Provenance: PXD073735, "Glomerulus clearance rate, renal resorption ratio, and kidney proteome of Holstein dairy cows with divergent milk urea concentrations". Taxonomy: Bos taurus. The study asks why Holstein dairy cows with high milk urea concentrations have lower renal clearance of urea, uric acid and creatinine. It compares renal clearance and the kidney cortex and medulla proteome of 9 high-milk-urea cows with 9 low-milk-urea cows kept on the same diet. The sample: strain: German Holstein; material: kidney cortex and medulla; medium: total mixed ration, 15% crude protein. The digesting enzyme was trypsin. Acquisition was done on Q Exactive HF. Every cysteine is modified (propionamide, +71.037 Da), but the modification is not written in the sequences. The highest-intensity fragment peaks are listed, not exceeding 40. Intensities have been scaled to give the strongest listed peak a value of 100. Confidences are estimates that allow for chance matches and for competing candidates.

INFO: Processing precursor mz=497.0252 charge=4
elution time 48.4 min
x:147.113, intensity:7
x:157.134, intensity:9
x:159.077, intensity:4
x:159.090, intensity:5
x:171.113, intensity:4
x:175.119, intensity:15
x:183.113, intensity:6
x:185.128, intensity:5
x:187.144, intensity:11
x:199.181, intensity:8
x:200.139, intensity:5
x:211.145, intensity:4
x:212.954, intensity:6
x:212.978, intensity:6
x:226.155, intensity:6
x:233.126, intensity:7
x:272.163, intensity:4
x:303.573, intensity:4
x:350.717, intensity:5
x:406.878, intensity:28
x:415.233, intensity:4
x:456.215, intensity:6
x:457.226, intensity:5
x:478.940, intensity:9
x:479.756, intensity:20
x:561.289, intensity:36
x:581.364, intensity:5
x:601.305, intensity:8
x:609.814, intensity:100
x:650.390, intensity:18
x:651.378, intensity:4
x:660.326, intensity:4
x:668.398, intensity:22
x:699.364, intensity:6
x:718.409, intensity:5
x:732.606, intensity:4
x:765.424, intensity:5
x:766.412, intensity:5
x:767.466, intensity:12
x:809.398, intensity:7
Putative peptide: KPLLESVPYEEALANRR (confidence 99%)
Mods: none; Backbone bonds with an ion: 9 of 16; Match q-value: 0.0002; Protein match: Protein phosphatase 1 regulatory subunit 21 (PPP1R21, A5D7H6); Location: 533-549
Marked peaks: int AL-28 = 157.134; y1 = 175.119; int AL = 185.128; int PL = 211.145; b2 = 226.155; y6^2 = 350.717; y10^3 = 406.878; y7^2 = 415.233; y8^2 = 479.756; y9^2 = 561.289; b5 = 581.364; y10-17^2 = 601.305; y10^2 = 609.814; b6-18 = 650.390; b6 = 668.398; b7 = 767.466